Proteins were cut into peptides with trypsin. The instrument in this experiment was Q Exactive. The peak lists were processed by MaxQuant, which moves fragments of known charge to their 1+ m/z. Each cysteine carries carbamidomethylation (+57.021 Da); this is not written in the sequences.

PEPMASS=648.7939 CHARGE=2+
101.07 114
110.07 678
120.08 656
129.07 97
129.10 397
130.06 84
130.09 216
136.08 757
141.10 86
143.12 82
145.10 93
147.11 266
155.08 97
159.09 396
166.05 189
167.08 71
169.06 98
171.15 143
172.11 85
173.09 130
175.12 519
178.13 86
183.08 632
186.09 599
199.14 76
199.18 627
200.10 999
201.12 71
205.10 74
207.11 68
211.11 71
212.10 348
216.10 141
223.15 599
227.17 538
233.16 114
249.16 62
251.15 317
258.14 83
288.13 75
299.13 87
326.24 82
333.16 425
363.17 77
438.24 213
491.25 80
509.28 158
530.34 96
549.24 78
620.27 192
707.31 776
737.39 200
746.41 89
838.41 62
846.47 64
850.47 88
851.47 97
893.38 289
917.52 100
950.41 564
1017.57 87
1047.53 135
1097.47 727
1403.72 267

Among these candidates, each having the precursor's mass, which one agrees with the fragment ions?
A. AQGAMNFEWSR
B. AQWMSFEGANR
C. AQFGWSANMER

(C)

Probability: 99%
Matched peaks: 101.07 is immonium Q, 120.08 is immonium F, 159.09 is immonium W, 172.11 is a2, 175.12 is y1, 183.08 is b2-NH3, 200.10 is b2, 333.16 is QFG internal, 549.24 is y4, 620.27 is y5, 707.31 is y6, 893.38 is y7, 950.41 is y8, 1097.47 is y9